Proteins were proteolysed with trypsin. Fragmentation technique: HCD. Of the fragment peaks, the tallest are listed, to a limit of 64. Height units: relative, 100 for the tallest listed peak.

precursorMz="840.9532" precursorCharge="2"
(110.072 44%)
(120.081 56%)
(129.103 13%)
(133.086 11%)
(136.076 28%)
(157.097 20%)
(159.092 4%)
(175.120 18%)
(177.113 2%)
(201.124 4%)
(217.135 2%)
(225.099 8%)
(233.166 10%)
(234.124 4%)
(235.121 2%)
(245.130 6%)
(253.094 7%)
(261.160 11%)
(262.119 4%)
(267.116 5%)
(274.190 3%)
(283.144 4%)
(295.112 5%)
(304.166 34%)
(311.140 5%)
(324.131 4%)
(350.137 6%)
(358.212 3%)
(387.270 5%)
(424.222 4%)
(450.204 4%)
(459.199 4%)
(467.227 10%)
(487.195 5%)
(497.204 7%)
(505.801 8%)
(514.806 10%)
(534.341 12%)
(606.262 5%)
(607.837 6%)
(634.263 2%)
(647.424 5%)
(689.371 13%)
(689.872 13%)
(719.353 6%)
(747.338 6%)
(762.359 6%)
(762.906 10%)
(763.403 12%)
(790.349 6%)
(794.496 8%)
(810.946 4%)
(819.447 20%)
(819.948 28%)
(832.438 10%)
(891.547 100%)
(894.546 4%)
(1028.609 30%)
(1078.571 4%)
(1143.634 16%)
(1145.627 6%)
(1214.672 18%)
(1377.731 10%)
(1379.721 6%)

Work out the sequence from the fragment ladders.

At charge 2+, a precursor m/z of 840.9532 gives a neutral mass of 1679.892 Da.

y series, read from the C-terminus, starting from water plus a proton (19.018):
y1 175.120: +156.102 = R
y2 274.190: +99.070 = V
y3 387.270: +113.080 = L/I
y4 534.341: +147.071 = F
y5 647.424: +113.083 = L/I
y6 794.496: +147.072 = F
y7 891.547: +97.051 = P
y8 1028.609: +137.062 = H
y9 1143.634: +115.025 = D
y10 1214.672: +71.038 = A
y11 1377.731: +163.059 = Y
Gap from the last y ion to MH+: 303.17 = a gap that fits F + R (order open)

b series, N-terminal end first, starting from the mass of a proton (1.007):
b? 157.097: +156.090 = a gap that fits R, or G + V (order open)
b? 304.166: +147.069 = F
b? 467.227: +163.061 = Y
b? 790.349: +323.122 = a gap that fits H + W (order open)

These singly charged ions give only part of the sequence: [156.090 Da]FYADHPFLFLVR. Each L may be isoleucine.

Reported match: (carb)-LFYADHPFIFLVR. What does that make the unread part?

(carb)-L weighs 156.090, for the gap of 156.090.
The whole peptide comes to 1679.882 Da, against 1679.892 measured.

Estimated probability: 99%
Fragment assignments: imm H (110.072); imm F (120.081); a1 (129.103); imm Y (136.076); b1 (157.097); y1 (175.120); int PF-28 (217.135); int DH-28 (225.099); int FI-28 (233.166); int HP (235.121); int PF (245.130); int DH (253.094); int FI (261.160); y2 (274.190); int FY-28 (283.144); b2 (304.166); int FY (311.140); int ADH (324.131); int YAD (350.137); int PFI (358.212); y3 (387.270); b3 (467.227); int YADH (487.195); int FYAD (497.204); y8^2 (514.806); y4 (534.341); y10^2 (607.837); y5 (647.424); y11^2 (689.371); y11^2 iso1 (689.872); a6 (762.359); y12^2 (762.906); y12^2 iso1 (763.403); b6 (790.349); y6 (794.496); prec-17^2 (832.438); y7 (891.547); y8 (1028.609); y9 (1143.634); y10 (1214.672); y11 (1377.731)